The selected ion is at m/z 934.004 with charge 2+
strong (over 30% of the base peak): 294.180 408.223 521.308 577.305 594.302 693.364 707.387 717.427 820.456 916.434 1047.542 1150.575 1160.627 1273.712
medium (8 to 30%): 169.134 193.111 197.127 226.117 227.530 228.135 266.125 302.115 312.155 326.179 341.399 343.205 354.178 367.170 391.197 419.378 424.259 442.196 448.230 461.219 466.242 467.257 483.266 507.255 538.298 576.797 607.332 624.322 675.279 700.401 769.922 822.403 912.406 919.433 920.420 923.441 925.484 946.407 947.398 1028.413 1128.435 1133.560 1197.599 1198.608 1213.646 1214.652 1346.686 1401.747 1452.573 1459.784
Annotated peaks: 169.134 (int. PV-CO); 197.127 (int. PV); 228.135 (b2); 266.125 (int. HQ); 294.180 (y2); 312.155 (b3-NH3); 367.170 (int. THQ); 391.197 (y3-NH3); 408.223 (y3); 448.230 (b4-H2O); 466.242 (b4); 467.257 (y8++); 521.308 (y4); 594.302 (b5); 624.322 (b11++); 700.401 (y6-NH3); 707.387 (b6); 717.427 (y6); 769.922 (y13++); 820.456 (b7); 925.484 (precursor-NH3++); 1047.542 (y9); 1133.560 (b10-NH3); 1150.575 (b10); 1160.627 (y10); 1273.712 (y11); 1346.686 (b12); 1401.747 (y12); 1459.784 (b13)
Possible sequences:
#1 NLTHQIINTDPVINFK (very high, 99%)
Modified residues: none
Monoisotopic mass: 1865.9999 Da
Matched intensity: 56%
Backbone bonds with an ion: 12 of 15
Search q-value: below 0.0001
Source protein: Neurobeachin-like protein 1 (NBEAL1, Q6ZS30)
Position in protein: 1204-1219
Precursor neutral mass: 1865.993 Da
Order not fixed by the main ion series: N1-L2, T9-D10, F15-K16

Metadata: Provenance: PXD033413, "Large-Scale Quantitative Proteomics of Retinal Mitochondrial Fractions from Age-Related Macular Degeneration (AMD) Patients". Sample species: Homo sapiens. Conditions of this sample: material: retinal pigment epithelium, organelle-enriched fraction; clinical group: no AMD (Minnesota Grading System stage 1). The peptides result from digestion with trypsin. Note that the instrument was Orbitrap Fusion Lumos.